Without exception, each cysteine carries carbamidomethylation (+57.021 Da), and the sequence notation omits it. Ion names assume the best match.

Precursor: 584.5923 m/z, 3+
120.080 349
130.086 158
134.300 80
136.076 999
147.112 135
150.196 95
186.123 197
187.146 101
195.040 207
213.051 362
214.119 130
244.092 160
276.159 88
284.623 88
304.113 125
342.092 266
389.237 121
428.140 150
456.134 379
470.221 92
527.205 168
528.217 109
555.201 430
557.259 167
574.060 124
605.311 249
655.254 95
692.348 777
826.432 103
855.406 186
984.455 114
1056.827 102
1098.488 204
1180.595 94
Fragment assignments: {"147.11": "y1", "276.16": "y2", "389.24": "y3", "605.31": "y5", "692.35": "y6", "855.41": "y7", "984.46": "y8", "1098.49": "y9", "213.05": "b2", "342.09": "b3", "456.13": "b4", "555.20": "b5", "130.09": "y1-NH3", "195.04": "b2-H2O", "428.14": "a4", "527.21": "a5", "186.12": "internal-NV-CO", "214.12": "internal-NV", "244.09": "internal-EN", "304.11": "internal-SSE", "136.08": "imm(Y)"}
Possible peptides: {"DN(-nh3)ENVVNEYSSELEK": "likely"}
Neutral mass: 1750.755 Da

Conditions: The sample derives from Homo sapiens. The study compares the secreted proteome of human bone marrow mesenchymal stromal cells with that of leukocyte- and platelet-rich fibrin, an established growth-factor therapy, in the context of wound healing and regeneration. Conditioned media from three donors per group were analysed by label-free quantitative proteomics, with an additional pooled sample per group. Recorded for this sample: material: L-PRF conditioned medium; extract: conditioned medium, 3 kDa ultrafiltration. Digested with trypsin. The fragmentation method was HCD, and the measurements were made on LTQ Orbitrap Elite.